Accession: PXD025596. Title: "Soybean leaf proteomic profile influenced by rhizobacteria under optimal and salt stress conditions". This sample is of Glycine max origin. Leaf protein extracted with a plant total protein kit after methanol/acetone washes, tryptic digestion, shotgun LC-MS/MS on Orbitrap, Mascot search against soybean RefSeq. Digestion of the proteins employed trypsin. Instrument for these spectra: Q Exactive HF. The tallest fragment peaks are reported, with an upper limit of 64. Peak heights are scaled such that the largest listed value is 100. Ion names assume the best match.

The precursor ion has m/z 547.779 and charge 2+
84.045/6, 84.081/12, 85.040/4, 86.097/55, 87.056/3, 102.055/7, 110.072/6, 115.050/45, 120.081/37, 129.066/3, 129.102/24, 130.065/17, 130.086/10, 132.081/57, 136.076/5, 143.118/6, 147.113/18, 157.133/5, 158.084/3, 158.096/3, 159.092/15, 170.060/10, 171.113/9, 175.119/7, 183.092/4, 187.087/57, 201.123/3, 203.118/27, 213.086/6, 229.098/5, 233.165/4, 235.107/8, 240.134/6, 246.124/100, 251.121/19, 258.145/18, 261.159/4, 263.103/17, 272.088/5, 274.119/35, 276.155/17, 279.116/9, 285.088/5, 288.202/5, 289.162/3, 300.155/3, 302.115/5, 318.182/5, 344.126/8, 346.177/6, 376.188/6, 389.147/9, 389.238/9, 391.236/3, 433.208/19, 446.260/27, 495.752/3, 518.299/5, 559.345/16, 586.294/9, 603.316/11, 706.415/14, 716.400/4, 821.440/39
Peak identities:
- y1, 147.113
- y2, 276.155
- y3, 389.238
- y4, 446.260
- y5, 559.345
- y6, 706.415
- y7, 821.440
- b2, 274.119
- b3, 389.147
- y1-H2O, 129.102
- y1-NH3, 130.086
- y2-H2O, 258.145
- y8-NH3++, 495.752
- a2, 246.124
- internal-LG-CO, 143.118
- internal-LG, 171.113
- internal-FL-CO, 233.165
- internal-DF-CO, 235.107
- internal-FL, 261.159
- internal-DF, 263.103
- internal-GLE, 300.155
- internal-WD, 302.115
- internal-FLG, 318.182
- internal-DFL, 376.188
- internal-DFLG, 433.208
- E-H2O immonium, 84.045
- K-NH3 immonium, 84.081
- L/I immonium, 86.097
- E immonium, 102.055
- F immonium, 120.081
- W immonium, 159.092
Proposed sequence: SWDFLGLEK
Match probability: 0.99
Modifications: none
Chemical formula: C52H75N11O15
Explained intensity: 60%
Cleavages seen: 7 of 8
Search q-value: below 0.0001
Precursor neutral mass: 1093.543 Da